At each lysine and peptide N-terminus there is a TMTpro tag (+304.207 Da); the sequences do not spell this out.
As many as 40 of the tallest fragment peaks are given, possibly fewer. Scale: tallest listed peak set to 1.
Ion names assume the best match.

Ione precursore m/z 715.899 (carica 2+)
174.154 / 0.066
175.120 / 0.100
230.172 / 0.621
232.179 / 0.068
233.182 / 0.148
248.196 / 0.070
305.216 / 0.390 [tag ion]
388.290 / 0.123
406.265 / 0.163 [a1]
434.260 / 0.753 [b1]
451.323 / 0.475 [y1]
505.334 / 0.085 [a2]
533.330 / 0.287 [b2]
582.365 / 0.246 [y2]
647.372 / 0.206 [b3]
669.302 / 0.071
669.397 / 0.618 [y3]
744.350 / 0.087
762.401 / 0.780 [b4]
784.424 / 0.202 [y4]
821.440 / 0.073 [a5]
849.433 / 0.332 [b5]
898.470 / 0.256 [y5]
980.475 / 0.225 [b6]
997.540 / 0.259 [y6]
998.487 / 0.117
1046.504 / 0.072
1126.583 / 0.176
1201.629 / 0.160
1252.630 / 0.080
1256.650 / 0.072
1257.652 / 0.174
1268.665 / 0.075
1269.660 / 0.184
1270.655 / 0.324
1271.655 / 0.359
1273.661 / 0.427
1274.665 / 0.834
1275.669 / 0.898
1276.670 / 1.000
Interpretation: EVNDSMK [0.99]
Formula: C48[13C]14H105N11[15N]4O20S
Calculated mass: 1429.7732 Da
Explained intensity: 46%
Bonds covered: 6 of 6
Source protein: Exportin-7 (Xpo7, Q9EPK7)
Position in protein: 1068-1074
Precursor neutral mass: 1429.783 Da

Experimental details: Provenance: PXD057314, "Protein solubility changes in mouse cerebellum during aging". organism=Mus musculus. Protein digestion was performed with trypsin. Spectra were recorded on Orbitrap Exploris 480 using HCD fragmentation.